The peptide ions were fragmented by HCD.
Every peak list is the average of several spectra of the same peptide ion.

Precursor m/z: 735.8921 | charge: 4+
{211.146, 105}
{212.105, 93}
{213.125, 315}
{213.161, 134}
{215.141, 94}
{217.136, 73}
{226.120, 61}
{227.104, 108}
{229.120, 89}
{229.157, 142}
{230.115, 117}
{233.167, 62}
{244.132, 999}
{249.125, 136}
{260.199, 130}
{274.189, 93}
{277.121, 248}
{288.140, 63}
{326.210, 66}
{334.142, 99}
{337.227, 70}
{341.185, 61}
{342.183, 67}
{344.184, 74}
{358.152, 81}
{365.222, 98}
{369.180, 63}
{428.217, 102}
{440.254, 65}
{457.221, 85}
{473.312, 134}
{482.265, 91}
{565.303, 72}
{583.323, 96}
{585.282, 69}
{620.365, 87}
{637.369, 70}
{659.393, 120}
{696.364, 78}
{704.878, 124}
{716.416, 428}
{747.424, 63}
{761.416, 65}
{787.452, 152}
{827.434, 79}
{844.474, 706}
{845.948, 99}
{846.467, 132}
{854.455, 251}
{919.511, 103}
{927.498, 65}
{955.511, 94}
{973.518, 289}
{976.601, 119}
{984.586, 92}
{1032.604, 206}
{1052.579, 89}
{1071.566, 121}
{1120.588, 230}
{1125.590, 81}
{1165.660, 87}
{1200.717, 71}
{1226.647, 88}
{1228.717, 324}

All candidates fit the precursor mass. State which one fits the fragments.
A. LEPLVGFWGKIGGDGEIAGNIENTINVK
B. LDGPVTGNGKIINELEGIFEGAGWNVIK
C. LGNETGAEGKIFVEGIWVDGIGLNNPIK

Selected: B, LDGPVTGNGKIINELEGIFEGAGWNVIK.

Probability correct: 99%
Labelled peaks: 229.120 is b_2, 260.199 is y_2, 334.142 is int FEG, 358.152 is int GWN, 369.180 is int DGPV, 457.221 is int GWNV, 473.312 is y_4, 482.265 is b_5, 565.303 is b_6-H2O, 659.393 is y_5, 696.364 is b_14-NH3^2+, 704.878 is b_14^2+, 716.416 is y_6, 761.416 is b_15^2+, 787.452 is y_7, 844.474 is y_8, 845.948 is b_17-NH3^2+, 854.455 is b_17^2+, 955.511 is y_9-H2O, 973.518 is y_9, 1052.579 is b_11, 1120.588 is y_10, 1165.660 is b_12